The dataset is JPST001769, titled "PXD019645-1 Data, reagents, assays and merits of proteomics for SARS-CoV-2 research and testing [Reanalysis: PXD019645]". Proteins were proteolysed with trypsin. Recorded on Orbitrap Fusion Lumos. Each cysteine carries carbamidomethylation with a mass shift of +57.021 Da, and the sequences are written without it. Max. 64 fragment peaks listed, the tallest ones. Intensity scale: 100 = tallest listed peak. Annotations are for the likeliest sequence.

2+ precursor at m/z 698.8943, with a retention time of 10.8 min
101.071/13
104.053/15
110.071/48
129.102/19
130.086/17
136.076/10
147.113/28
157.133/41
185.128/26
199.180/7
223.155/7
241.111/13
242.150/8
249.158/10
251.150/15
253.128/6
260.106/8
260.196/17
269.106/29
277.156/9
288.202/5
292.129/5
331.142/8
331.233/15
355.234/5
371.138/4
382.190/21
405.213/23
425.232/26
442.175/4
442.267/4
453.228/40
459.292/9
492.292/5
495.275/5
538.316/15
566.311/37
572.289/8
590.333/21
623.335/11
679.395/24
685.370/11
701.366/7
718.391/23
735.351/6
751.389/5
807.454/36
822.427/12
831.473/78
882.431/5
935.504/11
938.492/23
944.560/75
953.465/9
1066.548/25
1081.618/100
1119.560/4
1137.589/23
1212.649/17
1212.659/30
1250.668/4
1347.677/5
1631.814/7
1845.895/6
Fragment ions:
101.071 → immonium Q
104.053 → immonium M
110.071 → immonium H
129.102 → y1-18
130.086 → y1-17
147.113 → y1
157.133 → a2
185.128 → b2
223.155 → int HL-28
241.111 → int MH-28
242.150 → int LQ
251.150 → int HL
260.106 → int QM
260.196 → y2
269.106 → int MH
331.142 → int MQA
331.233 → y3
355.234 → int LLQ
382.190 → int IMH
425.232 → a4
442.267 → y4-17
453.228 → b4
459.292 → y4
492.292 → int HLLQ
495.275 → int IMHL
538.316 → a5
566.311 → b5
590.333 → y5
679.395 → b6
701.366 → y6-17
718.391 → y6
807.454 → b7
831.473 → y7
938.492 → b8
944.560 → y8
1066.548 → b9
1081.618 → y9
1137.589 → b10
1212.659 → y10
1250.668 → b11
Proposed peptide: AIMHLLQMQALK, probability 0.99
PTMs: none; Calculated monoisotopic mass: 1395.7730 Da; Error: +0.7 ppm; Intensity explained: 83%; Backbone bonds with an ion: 10 of 11; Neutral mass: 1395.774 Da; Residues the ladder does not order: A1-I2